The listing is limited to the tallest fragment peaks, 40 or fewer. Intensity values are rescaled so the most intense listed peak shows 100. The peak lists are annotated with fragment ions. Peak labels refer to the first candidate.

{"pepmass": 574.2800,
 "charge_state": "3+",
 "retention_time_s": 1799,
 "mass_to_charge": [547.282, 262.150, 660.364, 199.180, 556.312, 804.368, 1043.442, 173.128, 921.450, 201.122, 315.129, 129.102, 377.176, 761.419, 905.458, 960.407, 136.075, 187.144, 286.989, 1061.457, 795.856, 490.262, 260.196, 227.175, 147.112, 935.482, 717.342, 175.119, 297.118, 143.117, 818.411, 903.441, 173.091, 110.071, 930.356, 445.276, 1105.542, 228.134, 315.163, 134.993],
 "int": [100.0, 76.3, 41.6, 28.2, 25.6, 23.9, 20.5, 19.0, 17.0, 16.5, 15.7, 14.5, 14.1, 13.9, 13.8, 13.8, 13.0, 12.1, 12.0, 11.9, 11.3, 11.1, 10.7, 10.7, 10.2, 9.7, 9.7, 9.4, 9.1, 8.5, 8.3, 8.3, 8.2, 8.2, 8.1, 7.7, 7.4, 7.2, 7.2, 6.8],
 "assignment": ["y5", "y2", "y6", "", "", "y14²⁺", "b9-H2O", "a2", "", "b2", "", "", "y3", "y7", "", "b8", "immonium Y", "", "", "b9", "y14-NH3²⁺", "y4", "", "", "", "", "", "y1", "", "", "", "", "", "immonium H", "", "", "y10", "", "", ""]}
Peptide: LSYN(deam)HTNETLGLDSR
Reliability: more likely than not
Next best: LSYNHTN(deam)ETLGLDSR (less likely)
From protein: Gamma-aminobutyric acid receptor subunit delta (GABRD, O14764); Position in protein: 100-114; Measured neutral mass: 1719.818 Da

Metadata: Biological source: Homo sapiens. Digestion: trypsin. Fragmentation mode: HCD.